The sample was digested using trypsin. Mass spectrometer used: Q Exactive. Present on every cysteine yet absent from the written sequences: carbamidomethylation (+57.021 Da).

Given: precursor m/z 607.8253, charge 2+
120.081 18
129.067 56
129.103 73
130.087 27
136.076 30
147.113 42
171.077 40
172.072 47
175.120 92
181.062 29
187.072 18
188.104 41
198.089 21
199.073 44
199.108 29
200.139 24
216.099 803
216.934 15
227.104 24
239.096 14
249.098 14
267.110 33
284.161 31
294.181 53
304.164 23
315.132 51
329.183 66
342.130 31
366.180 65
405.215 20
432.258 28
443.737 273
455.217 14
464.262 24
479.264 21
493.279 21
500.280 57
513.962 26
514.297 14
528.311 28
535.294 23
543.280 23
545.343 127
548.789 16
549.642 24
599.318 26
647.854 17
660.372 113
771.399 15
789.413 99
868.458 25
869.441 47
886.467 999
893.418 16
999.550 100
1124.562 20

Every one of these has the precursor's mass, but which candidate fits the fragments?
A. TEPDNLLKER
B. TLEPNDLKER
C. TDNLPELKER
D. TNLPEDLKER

D. Matching the b and y ions to the spectrum gives 4 for A, 5 for B, 4 for C and 12 for D.

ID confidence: 99%
Ion assignments: 175.120 -> y1 +R | 304.164 -> y2 +E | 432.258 -> y3 +K | 545.343 -> y4 +L | 660.372 -> y5 +D | 789.413 -> y6 +E | 886.467 -> y7 +P | 443.737 -> y7^2+ | 999.550 -> y8 +L | 500.280 -> y8^2+ | 216.099 -> b2 +TN | 329.183 -> b3 +L | 528.311 -> y4-NH3 | 771.399 -> y6-H2O | 868.458 -> y7-H2O | 869.441 -> y7-NH3 | 548.789 -> y9-NH3^2+ | 198.089 -> b2-H2O | 199.073 -> b2-NH3 | 188.104 -> a2 | 599.318 -> parent-NH3^2+ | 199.108 -> internal PE-CO | 227.104 -> internal PE | 342.130 -> internal PED | 455.217 -> internal LPED